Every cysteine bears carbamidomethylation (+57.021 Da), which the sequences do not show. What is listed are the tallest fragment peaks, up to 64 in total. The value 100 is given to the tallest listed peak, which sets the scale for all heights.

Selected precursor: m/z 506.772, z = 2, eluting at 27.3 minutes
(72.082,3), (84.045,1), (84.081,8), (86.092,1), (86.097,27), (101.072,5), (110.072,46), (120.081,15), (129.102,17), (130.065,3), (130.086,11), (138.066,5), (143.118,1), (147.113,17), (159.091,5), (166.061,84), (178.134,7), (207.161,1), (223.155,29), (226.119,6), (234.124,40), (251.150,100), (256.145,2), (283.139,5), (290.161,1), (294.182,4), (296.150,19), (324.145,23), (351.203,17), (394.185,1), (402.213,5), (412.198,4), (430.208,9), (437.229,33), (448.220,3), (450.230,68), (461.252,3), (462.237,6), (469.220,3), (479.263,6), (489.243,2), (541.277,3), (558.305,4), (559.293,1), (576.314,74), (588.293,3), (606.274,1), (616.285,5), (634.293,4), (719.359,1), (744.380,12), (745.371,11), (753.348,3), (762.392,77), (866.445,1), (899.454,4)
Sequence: IHWPQGFK
Probability: 99%
Lower-ranked matches: n/a
PTMs: none; Chemical formula: C50H69N13O10; Calculated mass: 1011.5290 Da; Explained intensity: 77%; Cleavages seen: 7 of 7; Observed mass: 1011.529 Da; Residues the ladder does not order: none
Explained peaks: 251.150 is b2, 762.392 is y6, 576.314 is y5, 450.230 is y7^2, 110.072 is Imm-H, 437.229 is b3, 223.155 is a2, 86.097 is Imm-L/I, 324.145 is int. HW, 296.150 is int. HW-28, 147.113 is y1, 129.102 is y1-18, 351.203 is y3, 120.081 is Imm-F, 745.371 is y6-17, 130.086 is y1-17, 430.208 is int. PQGF, 84.081 is Imm-K-17, 226.119 is int. PQ, 462.237 is y4-17, 479.263 is y4, 101.072 is Imm-Q, 159.091 is Imm-W, 283.139 is int. PQG, 899.454 is y7, 294.182 is y2, 412.198 is int. WPQ, 461.252 is y4-18, 469.220 is int. WPQG, 719.359 is b6, 84.045 is Imm-Q-17, 559.293 is y5-17

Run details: Material from Homo sapiens was analysed. The sample: run type: fraction series; strain: MHCC97H; material: cells; health: hepatocellular carcinoma; method: Q Exactive, data-dependent LC-MS/MS; fraction: fraction 14. Dissociation method: HCD.